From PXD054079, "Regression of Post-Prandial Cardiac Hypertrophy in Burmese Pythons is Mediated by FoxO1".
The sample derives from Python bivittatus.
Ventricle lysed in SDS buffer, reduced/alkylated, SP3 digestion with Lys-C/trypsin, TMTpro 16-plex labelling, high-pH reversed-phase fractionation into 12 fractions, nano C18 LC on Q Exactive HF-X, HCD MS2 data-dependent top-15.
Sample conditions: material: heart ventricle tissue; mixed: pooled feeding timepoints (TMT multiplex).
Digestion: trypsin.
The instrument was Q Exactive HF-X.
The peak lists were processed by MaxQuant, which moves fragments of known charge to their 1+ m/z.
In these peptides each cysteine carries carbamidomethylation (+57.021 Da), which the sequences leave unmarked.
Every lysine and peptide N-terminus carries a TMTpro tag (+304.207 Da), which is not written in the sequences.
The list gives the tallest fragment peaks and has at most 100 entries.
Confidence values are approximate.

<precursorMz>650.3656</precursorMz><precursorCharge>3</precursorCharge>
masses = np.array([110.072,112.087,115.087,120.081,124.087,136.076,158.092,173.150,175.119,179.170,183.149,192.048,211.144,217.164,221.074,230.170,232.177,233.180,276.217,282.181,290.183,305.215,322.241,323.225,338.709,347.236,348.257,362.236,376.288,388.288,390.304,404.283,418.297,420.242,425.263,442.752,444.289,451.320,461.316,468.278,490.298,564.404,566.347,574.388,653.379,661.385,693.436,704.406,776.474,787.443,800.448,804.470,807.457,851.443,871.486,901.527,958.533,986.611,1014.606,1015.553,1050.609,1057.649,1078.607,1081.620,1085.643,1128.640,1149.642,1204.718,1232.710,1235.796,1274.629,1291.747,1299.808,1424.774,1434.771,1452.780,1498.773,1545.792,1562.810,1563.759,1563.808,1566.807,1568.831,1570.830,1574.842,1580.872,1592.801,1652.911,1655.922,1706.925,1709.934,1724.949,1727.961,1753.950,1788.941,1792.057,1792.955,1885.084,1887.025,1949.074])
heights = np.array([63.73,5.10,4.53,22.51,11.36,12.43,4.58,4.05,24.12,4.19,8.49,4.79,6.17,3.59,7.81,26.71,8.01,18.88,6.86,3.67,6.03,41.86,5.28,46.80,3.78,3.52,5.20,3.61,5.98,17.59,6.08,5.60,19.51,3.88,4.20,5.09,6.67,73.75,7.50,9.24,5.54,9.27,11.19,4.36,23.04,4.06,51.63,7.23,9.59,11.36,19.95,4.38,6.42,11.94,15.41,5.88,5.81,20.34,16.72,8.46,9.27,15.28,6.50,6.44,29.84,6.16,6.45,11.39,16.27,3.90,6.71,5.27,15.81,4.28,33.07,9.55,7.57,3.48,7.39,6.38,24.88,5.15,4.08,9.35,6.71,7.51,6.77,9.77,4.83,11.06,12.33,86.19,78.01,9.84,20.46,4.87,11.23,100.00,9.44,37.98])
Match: RPYM[+15.9949]PLAFSDK
Assignment confidence: 99%
PTMs: oxidation on M4
Chemical formula: C77[13C]14H143N17[15N]4O23S
Calculated mass: 1948.0737 Da
Mass error: +0.6 ppm
Intensity explained: 34%
Bonds covered: 7 of 10
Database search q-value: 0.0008
Source protein: Dynactin subunit 4 (DCTN4, A0A9F2N717)
Protein positions: 199-209
Protein's organism: Python bivittatus
Observed mass: 1948.075 Da
Fragment annotation: 451.32 [y1 +K]; 566.35 [y2 +D]; 653.38 [y3 +S]; 800.45 [y4 +F]; 871.49 [y5 +A]; 1081.62 [y7 +PL]; 461.32 [b1 +R]; 1078.61 [b6]; 1149.64 [b7 +A]; 1498.77 [b10 +FSD]; 1424.77 [y10-CH4SO]; 704.41 [b3-NH3]; 804.47 [b4-CH4SO]; 851.44 [b4-NH3]; 901.53 [b5-CH4SO]; 1014.61 [b6-CH4SO]; 1085.64 [b7-CH4SO]; 1232.71 [b8-CH4SO]; 1434.77 [b10-CH4SO]; 693.44 [a3]; 1050.61 [a6]; 1949.07 [parent]; 112.09 [imm. R-NH3]; 120.08 [imm. F]; 136.08 [imm. Y]; 305.22 [intact tag]